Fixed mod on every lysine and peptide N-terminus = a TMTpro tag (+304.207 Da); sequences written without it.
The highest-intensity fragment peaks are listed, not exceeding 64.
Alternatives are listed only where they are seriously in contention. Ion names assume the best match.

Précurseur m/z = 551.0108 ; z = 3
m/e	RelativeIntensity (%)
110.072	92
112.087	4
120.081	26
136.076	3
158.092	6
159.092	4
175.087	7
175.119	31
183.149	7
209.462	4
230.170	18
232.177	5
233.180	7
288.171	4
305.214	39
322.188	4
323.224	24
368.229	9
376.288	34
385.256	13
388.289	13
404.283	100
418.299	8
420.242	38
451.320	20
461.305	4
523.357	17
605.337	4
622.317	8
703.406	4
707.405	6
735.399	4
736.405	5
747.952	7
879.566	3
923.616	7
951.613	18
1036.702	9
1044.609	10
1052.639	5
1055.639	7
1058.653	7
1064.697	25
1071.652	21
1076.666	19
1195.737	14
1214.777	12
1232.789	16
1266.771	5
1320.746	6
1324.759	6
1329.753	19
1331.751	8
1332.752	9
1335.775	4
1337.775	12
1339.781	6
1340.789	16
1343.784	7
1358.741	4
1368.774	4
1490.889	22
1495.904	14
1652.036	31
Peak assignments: y1 +R (175.119), y3 +PI (385.256), b1 +D (420.242), b2 +W(+15.99) (622.317), b3 +L (735.399), b5 +VK (1266.771), y1-17 (158.092), y3-17 (368.229), a3 (707.405), immonium R-17 (112.087), immonium W (159.092), intact tag (305.214)
Top hit: DW(+15.99)LVKPIR, probability 0.40
Observed mass: 1650.011 Da

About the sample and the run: The sample was sourced from Homo sapiens. The study seeks molecular signatures of myocardial recovery (reverse remodeling) after left ventricular assist device support in heart failure. Paired pre- and post-LVAD myocardial samples from responders and non-responders, plus non-failing control hearts, were profiled by RNA-seq and TMT proteomics and phosphoproteomics, with follow-up in rodent cardiomyocytes and engineered heart tissues. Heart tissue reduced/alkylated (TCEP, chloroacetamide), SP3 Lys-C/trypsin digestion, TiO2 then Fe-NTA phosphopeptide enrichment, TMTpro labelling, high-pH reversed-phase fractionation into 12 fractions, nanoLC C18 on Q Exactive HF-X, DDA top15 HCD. The protein sample was treated with trypsin for digestion. The experiment used Q Exactive HF-X as its mass spectrometer. Note that fragments of known charge are reported as if singly charged.